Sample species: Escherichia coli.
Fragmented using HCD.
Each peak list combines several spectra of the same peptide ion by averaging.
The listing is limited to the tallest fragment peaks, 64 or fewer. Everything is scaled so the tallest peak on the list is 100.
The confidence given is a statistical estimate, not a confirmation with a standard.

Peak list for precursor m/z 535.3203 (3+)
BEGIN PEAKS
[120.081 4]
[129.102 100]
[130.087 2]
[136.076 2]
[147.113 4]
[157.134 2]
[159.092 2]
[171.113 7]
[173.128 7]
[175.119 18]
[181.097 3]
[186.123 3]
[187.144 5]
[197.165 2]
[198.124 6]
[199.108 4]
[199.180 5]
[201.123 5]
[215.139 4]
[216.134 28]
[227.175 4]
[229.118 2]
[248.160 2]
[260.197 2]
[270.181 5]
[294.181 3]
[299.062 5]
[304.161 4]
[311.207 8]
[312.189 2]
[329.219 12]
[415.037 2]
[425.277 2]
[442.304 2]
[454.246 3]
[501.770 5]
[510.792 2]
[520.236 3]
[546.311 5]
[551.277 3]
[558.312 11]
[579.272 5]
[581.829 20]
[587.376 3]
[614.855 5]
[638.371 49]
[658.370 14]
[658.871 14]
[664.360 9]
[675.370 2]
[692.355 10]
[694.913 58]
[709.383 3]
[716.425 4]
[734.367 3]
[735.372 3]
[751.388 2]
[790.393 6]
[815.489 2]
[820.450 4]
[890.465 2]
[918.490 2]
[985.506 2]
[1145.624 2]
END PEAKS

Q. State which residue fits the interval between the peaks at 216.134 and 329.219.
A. The peaks are 113.085 apart, matching leucine or isoleucine (L/I) with residue mass 113.084.

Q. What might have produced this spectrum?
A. SKILAAIRQFMVAR, confident

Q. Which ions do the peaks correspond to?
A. 120.08 Imm-F; 171.11 int. VA; 175.12 y1; 198.12 b2-H2O; 199.11 b2-NH3; 199.18 int. IL-CO; 216.13 b2; 227.18 int. IL; 311.21 b3-H2O; 312.19 b3-NH3; 329.22 b3; 425.28 b4-NH3; 442.30 b4; 454.25 y7^2; 510.79 y8^2; 546.31 y9^2; 581.83 y10^2; 638.37 y11^2; 694.91 y12^2; 734.37 y6-NH3; 751.39 y6; 890.47 y7-NH3; 1145.62 y10-NH3

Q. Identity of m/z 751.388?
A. That peak, m/z 751.388, is y6: the last 6 residues (QFMVAR), charge 1+.

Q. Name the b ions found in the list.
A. b2, b3 and b4.

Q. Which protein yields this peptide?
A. Lysine--tRNA ligase, heat inducible (lysU, P0A8N5), residues 188 to 201.